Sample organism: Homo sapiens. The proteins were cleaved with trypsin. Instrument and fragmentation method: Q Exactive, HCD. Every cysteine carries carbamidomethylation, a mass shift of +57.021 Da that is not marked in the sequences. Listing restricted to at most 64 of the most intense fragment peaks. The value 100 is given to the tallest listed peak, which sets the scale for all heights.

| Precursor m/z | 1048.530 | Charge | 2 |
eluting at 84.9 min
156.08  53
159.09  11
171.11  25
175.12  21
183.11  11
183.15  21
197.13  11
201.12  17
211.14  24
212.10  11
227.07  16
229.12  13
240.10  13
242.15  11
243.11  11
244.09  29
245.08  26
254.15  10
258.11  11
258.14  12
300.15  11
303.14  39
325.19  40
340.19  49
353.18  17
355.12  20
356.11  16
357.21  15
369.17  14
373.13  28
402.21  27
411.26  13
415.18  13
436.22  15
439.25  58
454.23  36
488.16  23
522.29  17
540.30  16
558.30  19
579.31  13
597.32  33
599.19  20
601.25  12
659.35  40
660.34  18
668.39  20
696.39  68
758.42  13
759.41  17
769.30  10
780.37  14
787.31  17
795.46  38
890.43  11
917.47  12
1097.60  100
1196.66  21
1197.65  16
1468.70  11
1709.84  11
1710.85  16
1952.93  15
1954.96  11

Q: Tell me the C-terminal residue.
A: Histidine (H)

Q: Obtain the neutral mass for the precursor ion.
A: Subtract 1.00728 from the m/z and multiply the result by 2: 2095.045 Da.

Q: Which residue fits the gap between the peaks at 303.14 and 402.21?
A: The gap amounts to 99.07; the matching residue is valine (V) at residue mass 99.07.

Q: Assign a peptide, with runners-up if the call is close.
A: GIEDEQDLVPLEVTGVVFH (high, 99%)

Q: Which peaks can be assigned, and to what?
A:
y1 156.08
y2 303.14
y3 402.21
y5 558.30
y6 659.35
y7 758.42
y10 1097.60
y11 1196.66
b2 171.11
b3 300.15
b4 415.18
b7 787.31
y10-H2O++ 540.30
y16-NH3++ 890.43
b7-H2O 769.30
int(VTG) 258.14
int(PLE) 340.19
int(DEQ-H2O) 355.12
int(VTGV) 357.21
int(DEQ) 373.13
int(VPLE) 439.25
int(DEQD) 488.16
int(PLEVTG) 597.32

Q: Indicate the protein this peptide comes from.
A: Neurocan core protein (NCAN, O14594), residues 145 to 163.